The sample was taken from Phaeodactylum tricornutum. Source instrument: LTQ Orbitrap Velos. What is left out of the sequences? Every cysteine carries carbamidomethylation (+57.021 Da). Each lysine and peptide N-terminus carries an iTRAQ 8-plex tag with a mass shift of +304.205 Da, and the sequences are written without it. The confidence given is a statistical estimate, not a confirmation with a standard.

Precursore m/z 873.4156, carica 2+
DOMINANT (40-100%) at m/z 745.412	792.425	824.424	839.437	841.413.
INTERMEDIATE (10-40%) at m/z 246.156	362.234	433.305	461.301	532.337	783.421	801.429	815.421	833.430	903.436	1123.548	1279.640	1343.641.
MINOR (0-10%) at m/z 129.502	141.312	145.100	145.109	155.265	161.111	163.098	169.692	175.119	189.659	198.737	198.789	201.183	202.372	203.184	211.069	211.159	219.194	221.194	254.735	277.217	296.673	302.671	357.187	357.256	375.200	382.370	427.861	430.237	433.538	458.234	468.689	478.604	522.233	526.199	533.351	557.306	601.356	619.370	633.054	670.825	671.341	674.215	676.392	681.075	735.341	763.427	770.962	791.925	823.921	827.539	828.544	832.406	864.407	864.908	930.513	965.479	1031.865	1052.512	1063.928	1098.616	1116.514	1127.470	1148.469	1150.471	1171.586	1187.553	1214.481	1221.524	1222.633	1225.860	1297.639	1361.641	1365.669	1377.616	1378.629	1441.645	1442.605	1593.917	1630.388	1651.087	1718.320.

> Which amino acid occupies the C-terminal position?
Arginine (R)

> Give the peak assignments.
y1 +R 175.119
y2 +A 246.156
y3 +E 375.200
y4 +M[Oxidation] 522.233
y6 +NV 735.341
y8 +PA 903.436
y10 +GS[Phospho] 1127.470
y11 +S 1214.481
b1 +G 362.234
b2 +V 461.301
b3 +A 532.337
b4 +S 619.370
b5 +G 676.392
y3-H2O 357.187
y4-CH4SO 458.234
y5-CH4SO 557.306
y6-CH4SO 671.341
y8-CH4SO 839.437
y11-H3PO4 1116.514
y11-CH4SO 1150.471
y12-H3PO4 1187.553
y12-CH4SO 1221.524
b4-H2O 601.356
b6-H3PO4 745.412
a2 433.305
precursor-H3PO4++ 824.424
precursor-CH4SO++ 841.413
precursor-H2O++ 864.407
precursor-NH3++ 864.908

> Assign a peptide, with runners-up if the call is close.
GVASGS[Phospho]PANVM[Oxidation]EAR, probability 99%

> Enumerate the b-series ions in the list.
b1, b2, b3, b4 and b5.

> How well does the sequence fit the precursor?
The computed m/z is 873.4134; the error is therefore +2.5 ppm.

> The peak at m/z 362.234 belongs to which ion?
Ion: b1. m/z: 362.234. Corresponds to the first residue (G), charge 1+.